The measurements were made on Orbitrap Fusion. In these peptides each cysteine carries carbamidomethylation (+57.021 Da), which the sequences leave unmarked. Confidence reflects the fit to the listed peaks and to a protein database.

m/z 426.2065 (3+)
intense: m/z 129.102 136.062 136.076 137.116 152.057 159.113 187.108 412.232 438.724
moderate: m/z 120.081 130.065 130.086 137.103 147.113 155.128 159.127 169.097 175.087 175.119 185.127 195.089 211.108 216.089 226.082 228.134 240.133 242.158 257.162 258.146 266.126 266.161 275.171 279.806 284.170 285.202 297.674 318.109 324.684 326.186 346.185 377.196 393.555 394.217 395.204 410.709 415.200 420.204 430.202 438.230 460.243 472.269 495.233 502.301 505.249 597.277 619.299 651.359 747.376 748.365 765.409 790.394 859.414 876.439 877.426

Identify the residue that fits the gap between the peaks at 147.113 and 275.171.
Delta = 128.058; match: glutamine (Q) (residue mass 128.059).

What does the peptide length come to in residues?
11 residues in total.

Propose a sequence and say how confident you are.
VSVQNGS[+79.9663]IHQK
ID confidence: 99%

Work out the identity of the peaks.
* 159.113 = a2
* 129.102 = y1-H2O
* 412.232 = y3
* 187.108 = b2
* 765.409 = y7-H3PO4
* 651.359 = y6-H3PO4
* 147.113 = y1
* 130.086 = y1-NH3
* 258.146 = y2-NH3
* 275.171 = y2
* 297.674 = y5-H3PO4++
* 169.097 = b2-H2O
* 393.555 = precursor-H3PO4+++
* 326.186 = y6-H3PO4++
* 420.204 = precursor-H2O+++
* 395.204 = y3-NH3
* 394.217 = y3-H2O
* 257.162 = y2-H2O

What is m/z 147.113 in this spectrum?
The peak at m/z 147.113 is the ion y1, which here means the last residue (K), charge 1+.

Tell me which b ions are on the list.
b2.

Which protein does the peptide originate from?
YTH domain-containing family protein 3 (YTHDF3, Q7Z739), residues 17 to 27.

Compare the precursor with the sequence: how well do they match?
The computed m/z is 426.2064; the error is therefore +0.3 ppm.